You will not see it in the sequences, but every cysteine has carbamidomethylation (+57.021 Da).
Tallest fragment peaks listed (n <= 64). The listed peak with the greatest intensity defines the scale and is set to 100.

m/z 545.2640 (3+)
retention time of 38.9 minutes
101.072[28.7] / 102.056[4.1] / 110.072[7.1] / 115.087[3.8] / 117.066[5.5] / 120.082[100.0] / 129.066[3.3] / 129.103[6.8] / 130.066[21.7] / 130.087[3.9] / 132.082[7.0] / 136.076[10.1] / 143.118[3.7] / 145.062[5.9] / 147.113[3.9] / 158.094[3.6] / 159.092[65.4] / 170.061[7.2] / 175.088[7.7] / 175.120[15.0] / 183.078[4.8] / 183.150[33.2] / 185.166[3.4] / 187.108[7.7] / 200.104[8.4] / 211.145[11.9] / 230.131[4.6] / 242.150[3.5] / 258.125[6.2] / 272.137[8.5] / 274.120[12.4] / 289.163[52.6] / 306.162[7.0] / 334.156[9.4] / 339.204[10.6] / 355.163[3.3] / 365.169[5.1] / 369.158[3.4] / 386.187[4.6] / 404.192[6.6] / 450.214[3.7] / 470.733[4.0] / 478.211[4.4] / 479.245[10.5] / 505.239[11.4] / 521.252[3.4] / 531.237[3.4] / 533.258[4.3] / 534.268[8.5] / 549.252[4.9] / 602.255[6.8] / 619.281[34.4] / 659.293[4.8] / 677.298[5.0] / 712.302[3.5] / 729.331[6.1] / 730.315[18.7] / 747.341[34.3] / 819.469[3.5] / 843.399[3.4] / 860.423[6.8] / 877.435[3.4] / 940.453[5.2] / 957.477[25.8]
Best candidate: GSFWAQPLQNTDNR
How sure: 99%
Modifications: none; Formula: C71H104N22O23; Calculated monoisotopic mass: 1632.7645 Da; Protein match: EH domain-containing protein 4 (EHD4, Q9H223); Protein positions: 258-271; Neutral mass: 1632.770 Da; Specificity: one end was not made by the enzyme; Order taken from the database: G1-S2, F3-W4
Peak identities: y1 175.120; y2 289.163; y3 404.192; y4 505.239; y5 619.281; y6 747.341; y7 860.423; y8 957.477; y8^2 479.245; b2 145.062; b4 478.211; b5 549.252; y1-NH3 158.094; y2-NH3 272.137; y5-NH3 602.255; y6-H2O 729.331; y6-NH3 730.315; y6-H2O^2 365.169; y7-NH3 843.399; y8-NH3 940.453; y8-NH3^2 470.733; y9-H2O^2 534.268; b3-H2O 274.120; b5-H2O 531.237; b6-H2O 659.293; a2 117.066; a4 450.214; a5 521.252; int. PL-CO 183.150; int. AQ 200.104; int. PL 211.145; int. WA-CO 230.131; int. LQ 242.150; int. WA 258.125; int. FW-CO 306.162; int. FW 334.156; int. QPL 339.204; int. WAQ 386.187; imm(Q) 101.072; imm(F) 120.082; imm(W) 159.092

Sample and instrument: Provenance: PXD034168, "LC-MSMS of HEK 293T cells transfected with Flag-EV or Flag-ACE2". The analysed material came from Homo sapiens. Sample details: strain: HEK293T; material: cell lysate; genotype: Flag empty vector; treatment: bait: none (Flag empty vector control); extract: anti-FLAG M2 immunoprecipitation, whole gel lane. Protease for the digest: trypsin. Measured on Q Exactive HF (HCD).